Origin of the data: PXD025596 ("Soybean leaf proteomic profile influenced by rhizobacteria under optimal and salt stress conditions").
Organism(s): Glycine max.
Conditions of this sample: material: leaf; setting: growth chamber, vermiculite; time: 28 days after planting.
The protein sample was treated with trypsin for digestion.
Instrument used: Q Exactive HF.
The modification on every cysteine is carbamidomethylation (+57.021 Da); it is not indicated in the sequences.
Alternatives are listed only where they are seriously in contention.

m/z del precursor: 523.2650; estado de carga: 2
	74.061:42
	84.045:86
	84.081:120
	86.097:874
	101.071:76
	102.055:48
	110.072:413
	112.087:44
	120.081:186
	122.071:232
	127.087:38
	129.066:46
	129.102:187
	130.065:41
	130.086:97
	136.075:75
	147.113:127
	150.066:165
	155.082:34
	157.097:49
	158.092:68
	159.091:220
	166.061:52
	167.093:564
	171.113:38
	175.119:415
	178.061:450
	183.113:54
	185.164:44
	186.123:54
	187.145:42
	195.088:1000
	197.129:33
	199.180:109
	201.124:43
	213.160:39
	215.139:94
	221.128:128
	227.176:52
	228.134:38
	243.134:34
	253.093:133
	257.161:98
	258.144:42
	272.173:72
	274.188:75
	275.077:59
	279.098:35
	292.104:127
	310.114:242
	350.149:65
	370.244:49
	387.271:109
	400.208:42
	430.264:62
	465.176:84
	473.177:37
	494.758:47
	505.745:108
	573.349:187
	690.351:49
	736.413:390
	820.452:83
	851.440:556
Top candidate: GHDYWIVR (0.99)
Calculated monoisotopic mass: 1044.5141 Da | Bond coverage: 7 of 7 | Precursor neutral mass: 1044.515 Da
Interpreted peaks:
ion	m/z
y1	175.119
y2	274.188
y3	387.271
y4	573.349
y5	736.413
y6	851.440
y7++	494.758
b2	195.088
b3	310.114
b4	473.177
y1-NH3	158.092
y2-NH3	257.161
y3-NH3	370.244
b3-H2O	292.104
a2	167.093
internal-IV-CO	185.164
internal-IV	213.160
internal-HD	253.093
internal-DY	279.098
internal-YW	350.149
internal-DYW	465.176
imm. L/I	86.097
imm. H	110.072
imm. R-NH3	112.087
imm. Y	136.075
imm. W	159.091